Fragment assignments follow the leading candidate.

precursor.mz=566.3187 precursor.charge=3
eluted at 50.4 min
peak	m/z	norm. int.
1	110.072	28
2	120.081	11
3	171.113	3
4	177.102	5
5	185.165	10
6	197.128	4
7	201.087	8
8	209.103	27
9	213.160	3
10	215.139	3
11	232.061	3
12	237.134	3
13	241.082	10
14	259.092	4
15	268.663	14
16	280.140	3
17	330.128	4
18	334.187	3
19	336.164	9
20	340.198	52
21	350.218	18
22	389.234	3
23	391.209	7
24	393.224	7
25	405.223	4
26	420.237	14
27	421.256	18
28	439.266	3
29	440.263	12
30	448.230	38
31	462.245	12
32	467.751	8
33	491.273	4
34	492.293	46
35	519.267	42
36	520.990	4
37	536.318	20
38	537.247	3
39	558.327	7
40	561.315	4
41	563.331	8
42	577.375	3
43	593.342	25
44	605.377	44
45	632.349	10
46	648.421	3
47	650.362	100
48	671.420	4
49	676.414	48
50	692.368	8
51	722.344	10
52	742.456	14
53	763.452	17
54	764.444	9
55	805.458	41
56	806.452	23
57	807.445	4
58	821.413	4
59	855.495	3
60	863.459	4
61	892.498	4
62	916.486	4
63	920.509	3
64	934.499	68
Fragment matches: y3 (340.198); y4 (439.266); y5 (536.318); y5++ (268.663); y6 (593.342); y7 (650.362); y8 (763.452); b2 (213.160); b3 (350.218); b4 (421.256); b5 (492.293); b6 (605.377); b7 (676.414); b8 (805.458); b9 (934.499); b9++ (467.751); b9-H2O (916.486); a2 (185.165); a7 (648.421); internal-LG (171.113); internal-PV (197.128); internal-AE (201.087); internal-HA (209.103); internal-VH (237.134); internal-EE-H2O (241.082); internal-EE (259.092); internal-HAA (280.140); internal-AEE (330.128); internal-PVH (334.187); internal-GPVH (391.209); internal-HAAL (393.224); internal-PVHA (405.223); Imm-H (110.072)
First choice: LVHAALAEELGGPVHAL (high)
PTMs: none
Chemical formula: C77H125N21O22
Monoisotopic mass: 1695.9308 Da
Precursor mass error: +2.0 ppm
Explained intensity: 70%

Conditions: Source species: Homo sapiens. MS2 fragmentation method: HCD.